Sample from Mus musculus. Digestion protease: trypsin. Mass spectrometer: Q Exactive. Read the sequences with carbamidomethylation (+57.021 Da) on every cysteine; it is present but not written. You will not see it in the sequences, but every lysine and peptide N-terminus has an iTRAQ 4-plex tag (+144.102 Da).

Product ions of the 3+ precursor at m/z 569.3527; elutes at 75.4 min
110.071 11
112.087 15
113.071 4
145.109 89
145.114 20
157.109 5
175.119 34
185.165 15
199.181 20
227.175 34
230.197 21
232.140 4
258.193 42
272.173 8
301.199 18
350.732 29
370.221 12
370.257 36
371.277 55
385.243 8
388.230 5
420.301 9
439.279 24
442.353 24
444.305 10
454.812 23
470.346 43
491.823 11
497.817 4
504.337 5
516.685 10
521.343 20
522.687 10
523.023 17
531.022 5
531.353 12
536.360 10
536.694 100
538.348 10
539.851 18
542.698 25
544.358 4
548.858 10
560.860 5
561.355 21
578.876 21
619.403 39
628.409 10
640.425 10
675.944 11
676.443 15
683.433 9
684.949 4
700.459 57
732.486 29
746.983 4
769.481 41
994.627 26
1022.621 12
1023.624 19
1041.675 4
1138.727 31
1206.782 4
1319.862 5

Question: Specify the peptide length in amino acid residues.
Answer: 11 residues.

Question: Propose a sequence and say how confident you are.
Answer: ILVPKS(+79.97)PVKGR
P(correct): 0.99
Runners-up: none

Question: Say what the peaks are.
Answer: 175.119 = y1, 232.140 = y2, 504.337 = y3, 700.459 = y5, 350.732 = y5^2+, 258.193 = b1, 371.277 = b2, 470.346 = b3, 420.301 = b5^2+, 157.109 = y1-H2O, 683.433 = y5-NH3, 769.481 = y6-H3PO4, 385.243 = y6-H3PO4^2+, 1041.675 = y7-H3PO4, 521.343 = y7-H3PO4^2+, 1138.727 = y8-H3PO4, 619.403 = y9-H3PO4^2+, 675.944 = y10-H3PO4^2+, 454.812 = b6-H3PO4^2+, 230.197 = a1, 442.353 = a3, 536.694 = prec-H3PO4^3+, 370.257 = int PK, 112.087 = imm R-NH3, 145.109 = cleaved tag, 676.443 = y10-H3PO4^2+ isotope

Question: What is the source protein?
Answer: Chromodomain Y-like protein (Cdyl, Q9WTK2), residues 191 to 201.

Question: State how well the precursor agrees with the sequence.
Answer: That is an error of -1.1 ppm, since the calculated m/z is 569.3533.